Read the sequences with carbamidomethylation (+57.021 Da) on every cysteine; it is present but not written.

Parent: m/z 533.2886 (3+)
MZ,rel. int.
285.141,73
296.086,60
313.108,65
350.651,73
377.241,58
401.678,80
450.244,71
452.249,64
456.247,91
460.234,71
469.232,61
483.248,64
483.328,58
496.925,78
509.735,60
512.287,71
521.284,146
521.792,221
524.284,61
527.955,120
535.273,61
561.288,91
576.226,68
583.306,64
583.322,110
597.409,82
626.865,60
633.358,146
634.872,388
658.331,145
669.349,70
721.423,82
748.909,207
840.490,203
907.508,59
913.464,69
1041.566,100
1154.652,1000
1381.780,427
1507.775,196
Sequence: TDNILNIRPPSETK
Match confidence: fairly confident, 90%
Theoretical neutral mass: 1596.8471 Da
Precursor mass error: -2.0 ppm
Cleavages seen: 5 of 13
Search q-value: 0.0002
Protein: 2-dehydro-3-deoxygluconokinase (CCNA_01563, A0A0H3C7R2)
Location: 2-15
Organism: Caulobacter vibrioides
Order not shown by the fragments: N3-I4, N6-P9, P10-K14
Fragment ions: y10 = 1154.65, y12 = 1381.78, y13++ = 748.91, y9++ = 521.28, y9 = 1041.57, internal DNIL = 456.25, y5 = 561.29, y9-H2O++ = 512.29

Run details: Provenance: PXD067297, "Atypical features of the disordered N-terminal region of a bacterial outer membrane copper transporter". Origin (species): Caulobacter vibrioides NA1000. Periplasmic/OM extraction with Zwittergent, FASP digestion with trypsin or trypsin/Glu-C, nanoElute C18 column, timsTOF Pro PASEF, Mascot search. The sample: strain: NA1000; medium: PYE. The sample was digested using trypsin. Instrument | timsTOF Pro.